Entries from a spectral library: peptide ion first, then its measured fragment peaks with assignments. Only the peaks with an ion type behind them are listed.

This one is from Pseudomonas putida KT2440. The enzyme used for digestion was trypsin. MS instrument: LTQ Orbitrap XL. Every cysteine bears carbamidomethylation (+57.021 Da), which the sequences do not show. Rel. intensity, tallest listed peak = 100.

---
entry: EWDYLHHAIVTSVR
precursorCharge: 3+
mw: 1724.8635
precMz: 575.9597
peak_mz: [136.075, 175.118, 288.133, 298.119, 441.761, 462.266, 482.212, 510.292, 517.727, 561.335, 648.365, 674.416, 705.878, 745.452, 882.505]
rel_int: [99, 62, 10, 42, 37, 83, 22, 70, 10, 100, 19, 57, 69, 71, 64]
ann: ["immonium Y", "y1+", "a2+", "b2-H2O+", "y8++", "y4+", "b7-H2O++", "y9++", "b8-H2O++", "y5+", "y11++", "y6+", "y12++", "y7+", "y8+"]
How sure: near certain